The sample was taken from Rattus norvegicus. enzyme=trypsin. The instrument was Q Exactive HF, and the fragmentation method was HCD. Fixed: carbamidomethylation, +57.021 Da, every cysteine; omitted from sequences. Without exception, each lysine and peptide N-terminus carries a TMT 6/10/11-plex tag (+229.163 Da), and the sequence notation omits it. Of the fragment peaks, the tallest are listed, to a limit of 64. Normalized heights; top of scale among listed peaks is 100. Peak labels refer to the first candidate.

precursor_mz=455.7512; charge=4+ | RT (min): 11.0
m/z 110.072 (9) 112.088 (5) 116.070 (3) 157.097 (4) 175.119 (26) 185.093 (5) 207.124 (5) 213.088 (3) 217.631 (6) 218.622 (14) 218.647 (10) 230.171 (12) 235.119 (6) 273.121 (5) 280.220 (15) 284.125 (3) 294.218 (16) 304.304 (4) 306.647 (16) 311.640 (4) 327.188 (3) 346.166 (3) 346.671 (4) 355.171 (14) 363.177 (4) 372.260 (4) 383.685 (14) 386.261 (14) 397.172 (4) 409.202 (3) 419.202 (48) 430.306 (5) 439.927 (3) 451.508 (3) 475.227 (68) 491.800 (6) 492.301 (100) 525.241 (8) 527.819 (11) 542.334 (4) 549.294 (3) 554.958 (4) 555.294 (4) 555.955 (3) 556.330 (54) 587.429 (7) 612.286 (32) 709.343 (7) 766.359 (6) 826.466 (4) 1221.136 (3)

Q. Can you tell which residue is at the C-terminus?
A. R = arginine.

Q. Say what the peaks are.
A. 110.072 imm. H; 112.088 imm. R-NH3; 157.097 internal-PS-CO; 175.119 y1; 185.093 internal-PS; 207.124 internal-PH-CO; 213.088 internal-PD; 230.171 whole tag; 235.119 internal-PH; 273.121 y2-NH3; 284.125 internal-PDA; 294.218 b1^2; 306.647 y5^2; 346.166 y6-H2O^2; 355.171 y6^2; 363.177 internal-AGPH; 383.685 y7^2; 386.261 b3^2; 397.172 internal-PSPD; 419.202 y8^2; 475.227 y4; 492.301 b5^2; 525.241 y10^2; 527.819 b6^2; 549.294 b12^3; 556.330 b7^2; 587.429 b1; 612.286 y5; 709.343 y6; 766.359 y7

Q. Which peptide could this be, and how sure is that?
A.
#1 KPSPDAGPHGQDR (confidence 99%)

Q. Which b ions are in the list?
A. b1, b3, b5, b6, b7 and b12.